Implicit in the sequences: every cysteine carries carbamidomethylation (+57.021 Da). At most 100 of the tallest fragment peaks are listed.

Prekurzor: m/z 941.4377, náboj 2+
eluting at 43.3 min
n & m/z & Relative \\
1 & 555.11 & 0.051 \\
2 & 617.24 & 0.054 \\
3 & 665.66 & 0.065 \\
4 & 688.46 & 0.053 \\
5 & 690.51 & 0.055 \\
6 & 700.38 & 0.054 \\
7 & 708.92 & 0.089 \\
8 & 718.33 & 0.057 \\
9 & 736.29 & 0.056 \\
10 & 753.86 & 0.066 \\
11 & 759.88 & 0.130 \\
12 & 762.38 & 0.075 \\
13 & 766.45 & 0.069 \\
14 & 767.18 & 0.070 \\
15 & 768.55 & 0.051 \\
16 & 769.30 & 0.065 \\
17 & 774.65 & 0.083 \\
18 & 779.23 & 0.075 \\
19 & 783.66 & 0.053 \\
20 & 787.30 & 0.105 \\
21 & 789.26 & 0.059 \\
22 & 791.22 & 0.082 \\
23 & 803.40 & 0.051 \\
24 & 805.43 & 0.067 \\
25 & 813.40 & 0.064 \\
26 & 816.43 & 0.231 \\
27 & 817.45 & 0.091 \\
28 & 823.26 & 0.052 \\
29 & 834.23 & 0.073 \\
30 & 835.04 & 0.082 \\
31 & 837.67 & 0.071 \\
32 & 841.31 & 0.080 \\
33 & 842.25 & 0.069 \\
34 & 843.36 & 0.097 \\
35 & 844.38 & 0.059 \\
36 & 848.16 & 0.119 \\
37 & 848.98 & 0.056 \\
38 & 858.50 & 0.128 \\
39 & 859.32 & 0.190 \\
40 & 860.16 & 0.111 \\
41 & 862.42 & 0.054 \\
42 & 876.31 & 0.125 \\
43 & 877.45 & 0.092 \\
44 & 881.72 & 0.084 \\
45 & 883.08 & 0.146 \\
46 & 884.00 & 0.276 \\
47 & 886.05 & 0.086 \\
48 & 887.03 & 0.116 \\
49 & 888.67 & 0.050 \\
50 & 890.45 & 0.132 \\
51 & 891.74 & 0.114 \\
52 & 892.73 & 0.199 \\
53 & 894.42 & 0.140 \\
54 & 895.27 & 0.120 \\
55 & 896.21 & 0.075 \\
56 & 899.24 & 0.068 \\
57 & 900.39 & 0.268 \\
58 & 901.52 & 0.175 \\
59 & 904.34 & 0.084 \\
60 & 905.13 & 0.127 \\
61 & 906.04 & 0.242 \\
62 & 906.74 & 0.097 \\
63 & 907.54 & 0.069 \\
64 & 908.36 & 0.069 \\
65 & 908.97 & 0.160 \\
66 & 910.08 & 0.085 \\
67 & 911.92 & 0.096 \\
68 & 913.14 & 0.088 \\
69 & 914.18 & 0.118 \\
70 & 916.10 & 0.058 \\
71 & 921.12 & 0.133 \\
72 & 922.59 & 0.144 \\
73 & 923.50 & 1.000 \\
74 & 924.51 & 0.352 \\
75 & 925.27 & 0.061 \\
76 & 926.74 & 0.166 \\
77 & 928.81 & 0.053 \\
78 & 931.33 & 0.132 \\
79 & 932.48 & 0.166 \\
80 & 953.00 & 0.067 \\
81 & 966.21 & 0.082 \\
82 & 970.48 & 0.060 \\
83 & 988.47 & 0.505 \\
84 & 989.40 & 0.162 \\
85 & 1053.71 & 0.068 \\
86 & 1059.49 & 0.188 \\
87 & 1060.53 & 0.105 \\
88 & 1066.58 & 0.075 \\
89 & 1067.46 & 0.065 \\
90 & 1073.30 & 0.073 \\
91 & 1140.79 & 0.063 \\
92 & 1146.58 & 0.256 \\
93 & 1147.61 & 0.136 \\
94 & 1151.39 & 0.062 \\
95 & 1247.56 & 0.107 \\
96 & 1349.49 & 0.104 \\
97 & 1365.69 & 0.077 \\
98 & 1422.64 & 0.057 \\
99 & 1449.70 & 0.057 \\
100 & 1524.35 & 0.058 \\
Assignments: {"816.43": "y8", "931.33": "y9 +D", "988.47": "y10 +G", "1059.49": "y11 +A", "1146.58": "y12 +S", "1247.56": "y13 +T", "1449.70": "y15 +TT", "753.86": "y16^2+ +G", "736.29": "b7", "894.42": "b9 +SA", "1066.58": "b11 +GD", "970.48": "y10-18", "617.24": "b6-18", "718.33": "b7-18", "805.43": "b8-18", "923.50": "a10", "932.48": "precursor-18^2+", "817.45": "y8 M+1", "989.40": "y10 M+1", "1060.53": "y11 M+1", "1147.61": "y12 M+1"}
Sequence: FLDGTTTSAGDGPSEEVAK
Reliability: secure, 99%
Calculated mass: 1880.8640 Da; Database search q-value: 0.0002; Stretches of unproven order: F1-D3, G12-K19

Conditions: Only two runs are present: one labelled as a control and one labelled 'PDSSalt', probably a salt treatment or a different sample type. Proteins were digested with trypsin. Fragmented by CID. Fragment masses are of low resolution, good to about 0.5 m/z.